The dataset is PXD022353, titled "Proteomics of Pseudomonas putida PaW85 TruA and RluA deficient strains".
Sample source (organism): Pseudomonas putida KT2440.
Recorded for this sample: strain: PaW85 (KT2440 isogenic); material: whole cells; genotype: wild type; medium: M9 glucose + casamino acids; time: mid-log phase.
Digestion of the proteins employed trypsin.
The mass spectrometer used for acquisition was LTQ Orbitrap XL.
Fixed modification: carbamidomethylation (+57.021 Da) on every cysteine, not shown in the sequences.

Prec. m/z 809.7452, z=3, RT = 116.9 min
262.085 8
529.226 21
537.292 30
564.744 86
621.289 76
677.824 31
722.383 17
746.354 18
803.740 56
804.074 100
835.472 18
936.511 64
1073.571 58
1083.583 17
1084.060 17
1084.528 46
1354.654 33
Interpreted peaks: 722.383: y6; 835.472: y7; 936.511: y8; 1073.571: y9; 537.292: y9++; 1083.583: y20++; 262.085: b2; 529.226: b10++; 564.744: b11++; 621.289: b12++; 1354.654: b13; 677.824: b13++; 746.354: b14++; 1084.528: b20++; 803.740: prec-H2O+++; 804.074: prec-NH3+++
Hits:
* TCAASDRTGHALLHTLYQGNLK	0.90
Mods: only the fixed ones
Molecular formula: C103H167N33O33S
Theoretical neutral mass: 2426.2125 Da
Error: +0.5 ppm
Intensity explained: 98%
Backbone bonds with an ion: 9 of 21
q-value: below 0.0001
Organism: Pseudomonas putida